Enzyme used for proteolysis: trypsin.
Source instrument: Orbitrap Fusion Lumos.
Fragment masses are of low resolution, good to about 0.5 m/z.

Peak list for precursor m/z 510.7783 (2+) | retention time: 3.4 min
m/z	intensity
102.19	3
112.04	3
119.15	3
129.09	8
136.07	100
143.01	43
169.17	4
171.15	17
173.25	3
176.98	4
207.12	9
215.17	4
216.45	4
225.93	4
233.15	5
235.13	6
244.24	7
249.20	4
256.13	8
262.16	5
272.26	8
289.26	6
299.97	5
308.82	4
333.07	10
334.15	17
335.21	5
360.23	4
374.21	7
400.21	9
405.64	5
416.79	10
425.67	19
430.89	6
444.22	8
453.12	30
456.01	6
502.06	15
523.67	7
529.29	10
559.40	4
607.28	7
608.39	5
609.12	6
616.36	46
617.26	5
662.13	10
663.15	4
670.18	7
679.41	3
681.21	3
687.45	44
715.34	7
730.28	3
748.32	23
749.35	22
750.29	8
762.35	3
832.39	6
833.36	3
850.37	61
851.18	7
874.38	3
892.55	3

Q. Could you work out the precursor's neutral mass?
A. First m/z − 1.00728, then × 2: 1019.542 Da.

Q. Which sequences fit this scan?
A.
- GIYASERPK (99%)

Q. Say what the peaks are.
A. y1-H2O+ = 129.09, imm Y = 136.07, a2+ = 143.01, b2+ = 171.15, y2+ = 244.24, b3+ = 334.15, y3+ = 400.21, y7-H2O++ = 416.79, y7++ = 425.67, prec-H2O++ = 502.06, y4+ = 529.29, y5+ = 616.36, y5+ iso1 = 617.26, y6+ = 687.45, y7-H2O+ = 832.39, y7+ = 850.37, y7+ iso1 = 851.18, b8+ = 874.38

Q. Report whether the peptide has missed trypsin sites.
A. It has none.

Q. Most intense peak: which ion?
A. m/z 136.07 is imm Y: the immonium ion of tyrosine.

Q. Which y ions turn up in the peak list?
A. y2, y3, y4, y5, y6 and y7.

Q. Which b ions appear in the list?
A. b2, b3 and b8.